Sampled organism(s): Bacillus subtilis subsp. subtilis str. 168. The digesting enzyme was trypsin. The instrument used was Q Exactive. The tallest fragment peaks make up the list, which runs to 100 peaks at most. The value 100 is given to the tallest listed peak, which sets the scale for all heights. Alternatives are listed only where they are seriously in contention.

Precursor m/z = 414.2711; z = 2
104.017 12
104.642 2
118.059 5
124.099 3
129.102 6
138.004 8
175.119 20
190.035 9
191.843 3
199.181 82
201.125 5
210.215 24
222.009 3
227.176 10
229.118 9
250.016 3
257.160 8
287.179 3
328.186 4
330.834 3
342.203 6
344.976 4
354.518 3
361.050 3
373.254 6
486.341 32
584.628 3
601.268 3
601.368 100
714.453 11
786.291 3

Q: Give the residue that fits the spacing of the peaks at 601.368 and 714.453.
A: The peaks are 113.085 apart, matching leucine or isoleucine (L/I) with residue mass 113.084.

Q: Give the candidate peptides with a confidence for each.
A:
1. LIDLVVR | secure

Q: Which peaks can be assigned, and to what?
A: y1 = 175.119, a2 = 199.181, internal-ID-28 = 201.125, b2 = 227.176, internal-ID = 229.118, y2-17 = 257.160, internal-DLV = 328.186, b3 = 342.203, y3 = 373.254, y4 = 486.341, y5 = 601.368, y6 = 714.453

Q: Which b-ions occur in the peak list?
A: b2 and b3.

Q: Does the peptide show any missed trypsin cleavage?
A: Zero missed sites.